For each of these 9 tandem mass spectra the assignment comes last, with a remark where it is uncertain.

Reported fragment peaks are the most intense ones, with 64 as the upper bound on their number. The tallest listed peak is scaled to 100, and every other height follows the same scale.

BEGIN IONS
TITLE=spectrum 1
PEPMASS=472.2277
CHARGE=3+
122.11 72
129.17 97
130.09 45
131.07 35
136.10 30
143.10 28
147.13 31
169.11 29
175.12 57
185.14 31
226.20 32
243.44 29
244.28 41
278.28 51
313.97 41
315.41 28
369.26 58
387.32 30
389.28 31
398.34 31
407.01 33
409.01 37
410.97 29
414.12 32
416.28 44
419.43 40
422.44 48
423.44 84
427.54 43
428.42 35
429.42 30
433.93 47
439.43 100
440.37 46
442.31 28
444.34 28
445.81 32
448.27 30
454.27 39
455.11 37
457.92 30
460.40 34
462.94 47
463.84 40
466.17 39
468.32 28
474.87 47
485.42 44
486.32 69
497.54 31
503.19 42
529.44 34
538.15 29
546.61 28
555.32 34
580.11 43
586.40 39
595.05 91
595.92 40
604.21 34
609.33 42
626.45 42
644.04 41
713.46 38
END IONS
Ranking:
1) RSATSTSAS(ph)PTLR, probability 0.90
2) RSATSTS(ph)ASPTLR, probability 0.05
The peaks do not settle the modification site.
Mass error: -0.0 ppm
Bonds covered: 6 of 12
Fragment ions (first sequence):
129.17  a1
486.32  y4
175.12  y1
416.28  b4
503.19  b5
586.40  y11^2+
389.28  y3
468.32  y4-18

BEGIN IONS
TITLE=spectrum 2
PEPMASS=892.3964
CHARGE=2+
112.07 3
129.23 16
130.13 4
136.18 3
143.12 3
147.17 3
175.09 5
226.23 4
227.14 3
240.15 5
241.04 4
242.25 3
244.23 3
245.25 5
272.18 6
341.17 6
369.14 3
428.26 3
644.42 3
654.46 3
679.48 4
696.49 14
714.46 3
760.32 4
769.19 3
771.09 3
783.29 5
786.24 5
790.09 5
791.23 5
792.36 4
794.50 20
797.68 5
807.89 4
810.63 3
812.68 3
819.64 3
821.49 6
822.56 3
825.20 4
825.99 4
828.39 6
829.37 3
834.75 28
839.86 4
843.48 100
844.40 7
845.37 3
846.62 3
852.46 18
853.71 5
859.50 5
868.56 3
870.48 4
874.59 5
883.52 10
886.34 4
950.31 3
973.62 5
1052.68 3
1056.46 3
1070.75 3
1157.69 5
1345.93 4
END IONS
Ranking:
1) RDS(ph)STSTVSSAYTVSR, probability 0.75
2) RDSS(ph)TSTVSSAYTVSR, probability 0.15
The peaks do not settle the modification site.
Fragment ions (first sequence):
843.48  prec-98^2+
852.46  y8-18
129.23  a1
696.49  y6
883.52  prec-18^2+
272.18  b2
341.17  b3-98
175.09  y1
245.25  y2-17
783.29  y7
1157.69  y11
870.48  y8
714.46  b6
136.18  imm(Y)
428.26  b4-98
1052.68  y10-18

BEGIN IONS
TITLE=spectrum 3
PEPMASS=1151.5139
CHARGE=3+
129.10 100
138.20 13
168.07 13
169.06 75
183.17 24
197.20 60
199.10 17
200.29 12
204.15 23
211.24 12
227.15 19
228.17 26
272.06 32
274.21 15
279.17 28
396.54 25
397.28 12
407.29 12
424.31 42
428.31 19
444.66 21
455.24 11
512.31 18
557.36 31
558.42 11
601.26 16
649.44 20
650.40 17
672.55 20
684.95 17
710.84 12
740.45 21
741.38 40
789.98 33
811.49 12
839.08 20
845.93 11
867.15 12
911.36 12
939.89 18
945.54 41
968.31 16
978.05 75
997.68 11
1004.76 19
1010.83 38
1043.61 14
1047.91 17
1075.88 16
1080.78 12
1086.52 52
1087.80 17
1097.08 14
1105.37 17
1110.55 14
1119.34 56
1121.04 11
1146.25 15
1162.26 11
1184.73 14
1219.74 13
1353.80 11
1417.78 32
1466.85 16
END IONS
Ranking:
1) KVPVPEGLDLDAWINEPLS(ph)DS(ph)ESEDERPR, probability 0.70
2) KVPVPEGLDLDAWINEPLS(ph)DSES(ph)EDERPR, probability 0.30
The peaks do not settle the modification site.
Fragment ions (first sequence):
978.05  y24^3+ or y25-98^3+
1119.34  prec-98^3+
1086.52  y9-98
424.31  b4
945.54  y24-98^3+
741.38  y12-98^2+
1010.83  y25^3+ or y26-98^3+
789.98  y13-98^2+
272.06  y2
1417.78  y24-98^2+
557.36  y4
279.17  y4^2+
228.17  b2
740.45  y17^3+
839.08  y13^2+
428.31  y3
684.95  y11-98^2+
1075.88  y27^3+
1466.85  y24^2+
601.26  y10-98^2+
911.36  y15-98^2+
211.24  b2-17
710.84  b13^2+
407.29  b4-17
558.42  y4 iso1

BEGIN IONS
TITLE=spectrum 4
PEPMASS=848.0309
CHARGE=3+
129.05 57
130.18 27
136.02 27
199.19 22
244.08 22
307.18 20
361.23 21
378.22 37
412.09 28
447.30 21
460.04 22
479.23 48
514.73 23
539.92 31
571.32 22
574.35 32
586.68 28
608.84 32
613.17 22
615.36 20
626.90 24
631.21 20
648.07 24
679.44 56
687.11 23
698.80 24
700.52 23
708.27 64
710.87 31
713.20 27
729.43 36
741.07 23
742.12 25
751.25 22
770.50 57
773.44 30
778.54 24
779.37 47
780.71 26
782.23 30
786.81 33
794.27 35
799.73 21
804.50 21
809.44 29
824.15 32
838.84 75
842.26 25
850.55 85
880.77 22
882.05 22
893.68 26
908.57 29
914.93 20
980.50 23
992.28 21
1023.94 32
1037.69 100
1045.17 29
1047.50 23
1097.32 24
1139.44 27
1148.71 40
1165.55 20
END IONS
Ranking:
1) KGGSYSQAASSDS(ph)AQGSDVSLTAC(cam)K, probability 0.55
2) KGGSYSQAAS(ph)SDSAQGSDVSLTAC(cam)K, probability 0.25
3) KGGSYSQAASS(ph)DSAQGSDVSLTAC(cam)K, probability 0.15
The peaks do not settle the modification site.
Fragment ions (first sequence):
1037.69  y10
850.55  b9
708.27  b7
129.05  y1-18
679.44  y6
479.23  y4
779.37  b8
378.22  y3
710.87  y14-98^2+
782.23  b16^2+
1139.44  b12
136.02  imm(Y)
893.68  y8
842.26  prec-18^3+
778.54  y7
980.50  y9
361.23  y3-17
447.30  y8^2+
1165.55  y11
307.18  y2

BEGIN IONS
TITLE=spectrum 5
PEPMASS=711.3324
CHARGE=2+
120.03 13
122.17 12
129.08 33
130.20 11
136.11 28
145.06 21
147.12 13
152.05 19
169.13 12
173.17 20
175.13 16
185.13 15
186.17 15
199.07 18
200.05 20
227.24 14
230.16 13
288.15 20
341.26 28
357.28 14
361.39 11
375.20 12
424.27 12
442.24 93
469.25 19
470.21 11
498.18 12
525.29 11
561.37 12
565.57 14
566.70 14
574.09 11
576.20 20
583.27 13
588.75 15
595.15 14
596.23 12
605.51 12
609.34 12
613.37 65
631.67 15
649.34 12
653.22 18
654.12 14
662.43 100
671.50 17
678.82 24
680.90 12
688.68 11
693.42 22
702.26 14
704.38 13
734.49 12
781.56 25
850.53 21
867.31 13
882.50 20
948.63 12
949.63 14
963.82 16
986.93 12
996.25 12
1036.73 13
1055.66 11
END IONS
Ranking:
1) TADSVS(ph)PLEPPTK, probability 0.99
Mass error: +1.1 ppm
Bonds covered: 7 of 12
Fragment ions:
662.43  prec-98^2+
442.24  y4
129.08  y1-18
781.56  y7
850.53  y8-98
145.06  a2
288.15  b3
882.50  b9-98
173.17  b2
702.26  prec-18^2+
357.28  b4-18
949.63  y9-98
147.12  y1
1036.73  y10-98
230.16  y2-18
948.63  y8
375.20  b4
424.27  y4-18

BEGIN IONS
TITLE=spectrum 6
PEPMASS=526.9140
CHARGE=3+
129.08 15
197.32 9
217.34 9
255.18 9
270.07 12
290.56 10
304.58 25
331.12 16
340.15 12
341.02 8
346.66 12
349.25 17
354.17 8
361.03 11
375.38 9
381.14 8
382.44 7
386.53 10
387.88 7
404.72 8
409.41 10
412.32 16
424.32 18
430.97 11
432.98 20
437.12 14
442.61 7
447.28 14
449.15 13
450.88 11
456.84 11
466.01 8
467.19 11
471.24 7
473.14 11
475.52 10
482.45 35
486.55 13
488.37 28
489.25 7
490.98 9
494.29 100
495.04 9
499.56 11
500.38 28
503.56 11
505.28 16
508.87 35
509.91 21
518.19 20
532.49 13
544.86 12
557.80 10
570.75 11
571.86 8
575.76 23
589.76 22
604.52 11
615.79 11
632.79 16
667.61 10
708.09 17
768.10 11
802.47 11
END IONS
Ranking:
1) RRPES(ph)APAESSPSK, probability 0.99
Mass error: +0.2 ppm
Bonds covered: 5 of 13
Fragment ions:
494.29  prec-98^3+
575.76  b11-98^2+
424.32  b8-98^2+
331.12  y3
505.28  y5
129.08  a1 or y1-18
532.49  b10-98^2+
340.15  b6-98^2+
802.47  y8
473.14  b8^2+
387.88  b10^3+

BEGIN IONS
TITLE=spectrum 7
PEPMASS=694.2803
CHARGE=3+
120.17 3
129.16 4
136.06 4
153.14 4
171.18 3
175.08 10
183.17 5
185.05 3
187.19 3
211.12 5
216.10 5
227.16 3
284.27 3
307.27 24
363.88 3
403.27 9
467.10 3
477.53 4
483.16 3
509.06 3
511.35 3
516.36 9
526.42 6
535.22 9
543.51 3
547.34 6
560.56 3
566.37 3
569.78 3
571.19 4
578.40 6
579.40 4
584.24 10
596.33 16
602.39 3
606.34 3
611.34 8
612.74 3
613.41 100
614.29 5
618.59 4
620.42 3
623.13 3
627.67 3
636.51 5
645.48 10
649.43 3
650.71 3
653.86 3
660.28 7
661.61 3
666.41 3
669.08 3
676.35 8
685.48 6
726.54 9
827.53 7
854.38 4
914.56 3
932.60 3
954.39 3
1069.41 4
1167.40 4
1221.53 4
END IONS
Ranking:
1) SQS(ph)SHS(ph)YDDSTLPLIDR, probability 0.35
2) SQSS(ph)HS(ph)YDDSTLPLIDR, probability 0.25
3) SQS(ph)S(ph)HSYDDSTLPLIDR, probability 0.20
4) S(ph)QSSHS(ph)YDDSTLPLIDR, probability 0.10
The peaks do not settle the modification site.
Fragment ions (first sequence):
613.41  y5
307.27  y5^2+
596.33  y5-17
645.48  y11-18^2+
584.24  b9^2+
175.08  y1
535.22  b9-98^2+
726.54  y6
516.36  y4
403.27  y3
676.35  b6-98
827.53  y7
216.10  b2
614.29  y5 iso1
1069.41  b9-98
136.06  imm(Y)
1167.40  b9
914.56  y8
627.67  b10^2+

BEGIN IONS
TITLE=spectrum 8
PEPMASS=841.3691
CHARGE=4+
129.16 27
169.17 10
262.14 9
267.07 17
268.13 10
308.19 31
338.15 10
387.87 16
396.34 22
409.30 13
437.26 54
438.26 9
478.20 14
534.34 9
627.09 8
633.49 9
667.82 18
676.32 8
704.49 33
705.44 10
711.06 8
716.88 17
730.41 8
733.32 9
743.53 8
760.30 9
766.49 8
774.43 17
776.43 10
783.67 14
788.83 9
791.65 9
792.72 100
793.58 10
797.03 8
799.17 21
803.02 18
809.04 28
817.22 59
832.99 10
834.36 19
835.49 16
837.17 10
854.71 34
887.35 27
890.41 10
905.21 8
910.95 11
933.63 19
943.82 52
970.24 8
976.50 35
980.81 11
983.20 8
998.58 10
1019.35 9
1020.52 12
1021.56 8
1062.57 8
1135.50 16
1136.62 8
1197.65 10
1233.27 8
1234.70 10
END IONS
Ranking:
1) VAHEPVAPPEDKESESEAKVDGETAS(ph)DSESR, probability 0.90
Mass error: +0.1 ppm
Bonds covered: 10 of 30
Fragment ions:
817.22  prec-98^4+
437.26  b4
943.82  y26^3+ or y27-98^3+
976.50  y27^3+
854.71  y23^3+ or y24-98^3+
704.49  b7
308.19  b3
887.35  y24^3+
834.36  y8-98
933.63  y18-98^2+
1135.50  y11-98
478.20  y4
1020.52  y10-98
910.95  y25^3+
705.44  b7 iso1
837.17  prec-18^4+
1019.35  y28^3+
534.34  b5
262.14  y2
760.30  y6
633.49  b6
733.32  y7-98
438.26  b4 iso1
1233.27  y22^2+ or y11
1021.56  y10-98 iso1
711.06  b20^3+
676.32  a7
1136.62  y11-98 iso1
766.49  y14^2+
970.24  y27-18^3+

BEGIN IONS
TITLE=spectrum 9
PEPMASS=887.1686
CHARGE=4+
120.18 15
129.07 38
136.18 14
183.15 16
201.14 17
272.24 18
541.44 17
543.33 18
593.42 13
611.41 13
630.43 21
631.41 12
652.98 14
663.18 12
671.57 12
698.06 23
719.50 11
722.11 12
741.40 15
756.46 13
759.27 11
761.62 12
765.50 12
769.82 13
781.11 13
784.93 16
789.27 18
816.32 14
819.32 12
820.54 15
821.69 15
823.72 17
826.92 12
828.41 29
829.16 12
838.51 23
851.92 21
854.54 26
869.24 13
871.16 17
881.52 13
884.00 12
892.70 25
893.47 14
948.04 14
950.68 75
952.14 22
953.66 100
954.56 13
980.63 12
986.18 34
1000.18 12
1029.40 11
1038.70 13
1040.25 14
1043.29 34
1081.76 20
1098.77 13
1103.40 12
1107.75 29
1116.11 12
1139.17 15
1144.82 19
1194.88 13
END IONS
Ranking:
1) ISENYS(ph)DKSDIENADESSSSILKPLISPAAER, probability 0.40
2) ISENYSDKS(ph)DIENADESSSSILKPLISPAAER, probability 0.35
3) IS(ph)ENYSDKSDIENADESSSSILKPLISPAAER, probability 0.10
4) ISENY(ph)SDKSDIENADESSSSILKPLISPAAER, probability 0.05
The peaks do not settle the modification site.
Fragment ions (first sequence):
953.66  y9
950.68  y18^2+
1043.29  y20^2+
986.18  y19^2+
1107.75  y21^2+
698.06  y13^2+
630.43  y6
1081.76  y10
272.24  y5^2+
543.33  y5
201.14  b2
541.44  y10^2+
136.18  imm(Y)
1194.88  y11
954.56  y9 iso1
881.52  b15^2+
980.63  b17-18^2+ or y27^3+

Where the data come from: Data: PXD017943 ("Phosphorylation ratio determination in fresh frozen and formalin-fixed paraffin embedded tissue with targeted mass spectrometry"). The sample originates from Homo sapiens. The study tests whether targeted parallel reaction monitoring (PRM) can determine phosphorylation ratios of selected phosphosites (AHNAK, CAMK2D, EIF4B, EGFR) in formalin-fixed paraffin-embedded (FFPE) tissue as well as in fresh frozen (FF) tissue. Normal brain and glioblastoma tissues were processed in parallel as FF and FFPE, with stable isotope labelled peptide spikes and repeated processing and injections to assess reproducibility. Recorded on Orbitrap Fusion Lumos. Fragment m/z values are accurate only to about 0.5.